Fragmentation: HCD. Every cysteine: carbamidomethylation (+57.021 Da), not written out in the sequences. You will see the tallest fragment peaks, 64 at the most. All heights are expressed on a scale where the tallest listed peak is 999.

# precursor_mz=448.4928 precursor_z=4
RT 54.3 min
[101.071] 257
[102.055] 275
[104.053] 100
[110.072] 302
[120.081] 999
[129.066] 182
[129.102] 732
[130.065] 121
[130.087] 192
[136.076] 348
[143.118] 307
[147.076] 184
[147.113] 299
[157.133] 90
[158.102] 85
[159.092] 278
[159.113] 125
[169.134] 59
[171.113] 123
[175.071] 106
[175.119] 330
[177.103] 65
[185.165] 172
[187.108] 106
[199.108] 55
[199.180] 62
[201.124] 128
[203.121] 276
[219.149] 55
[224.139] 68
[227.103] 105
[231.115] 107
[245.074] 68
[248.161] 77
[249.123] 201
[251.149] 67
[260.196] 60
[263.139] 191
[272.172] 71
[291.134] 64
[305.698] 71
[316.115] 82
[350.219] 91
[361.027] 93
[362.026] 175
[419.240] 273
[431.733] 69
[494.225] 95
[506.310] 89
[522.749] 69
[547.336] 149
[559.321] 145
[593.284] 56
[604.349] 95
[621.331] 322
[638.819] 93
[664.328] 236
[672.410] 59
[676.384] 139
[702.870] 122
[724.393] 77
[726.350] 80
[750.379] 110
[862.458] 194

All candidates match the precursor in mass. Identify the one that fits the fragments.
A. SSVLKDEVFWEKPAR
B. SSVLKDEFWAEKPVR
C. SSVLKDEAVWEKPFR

Select C (SSVLKDEAVWEKPFR). The b and y ion matches total 4 for A, 4 for B and 9 for C.

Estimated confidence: 99%
Annotated peaks: 102.055: Imm-E; 120.081: Imm-F; 147.076: a2; 159.092: Imm-W; 175.071: b2; 175.119: y1; 316.115: internal-DEA; 419.240: y3; 431.733: y6^2; 547.336: y4; 638.819: y10^2; 676.384: y5; 702.870: y11^2; 862.458: y6